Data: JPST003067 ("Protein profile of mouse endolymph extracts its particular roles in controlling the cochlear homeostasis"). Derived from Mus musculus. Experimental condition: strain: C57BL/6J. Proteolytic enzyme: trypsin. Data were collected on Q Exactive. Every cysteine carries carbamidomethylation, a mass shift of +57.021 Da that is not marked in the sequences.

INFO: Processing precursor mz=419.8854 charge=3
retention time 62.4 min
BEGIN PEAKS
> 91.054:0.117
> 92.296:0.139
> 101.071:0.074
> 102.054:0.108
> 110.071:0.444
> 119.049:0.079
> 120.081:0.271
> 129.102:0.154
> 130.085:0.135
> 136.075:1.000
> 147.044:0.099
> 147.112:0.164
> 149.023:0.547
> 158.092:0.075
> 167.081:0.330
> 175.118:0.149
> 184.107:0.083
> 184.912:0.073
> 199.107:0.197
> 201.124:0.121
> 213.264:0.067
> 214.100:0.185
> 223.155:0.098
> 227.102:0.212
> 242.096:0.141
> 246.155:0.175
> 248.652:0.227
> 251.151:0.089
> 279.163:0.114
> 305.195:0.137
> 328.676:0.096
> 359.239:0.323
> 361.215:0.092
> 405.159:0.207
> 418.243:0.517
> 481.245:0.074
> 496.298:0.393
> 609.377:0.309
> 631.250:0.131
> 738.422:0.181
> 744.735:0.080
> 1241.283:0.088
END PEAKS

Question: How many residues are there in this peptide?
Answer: 10 residues in total.

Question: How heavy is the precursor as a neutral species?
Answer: 1256.634 Da, where the mass equals 3 times (m/z − 1.00728).

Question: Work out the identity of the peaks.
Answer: 175.12: y_1 +R; 246.16: y_2 +A; 359.24: y_3 +I; 496.30: y_4 +H; 248.65: y_4(2+); 609.38: y_5 +L; 305.20: y_5(2+); 738.42: y_6 +E; 418.24: y_7(2+) +P; 279.16: y_7(3+); 158.09: y_1-17; 242.10: b_2-18; 405.16: b_3-18; 631.25: b_5-18; 101.07: a_1; 199.11: int PE-28; 223.16: int LH-28; 227.10: int PE; 251.15: int LH; 102.05: imm E; 110.07: imm H; 136.08: imm Y

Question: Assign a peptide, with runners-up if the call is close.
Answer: {"QMYPELHIAR": 0.99}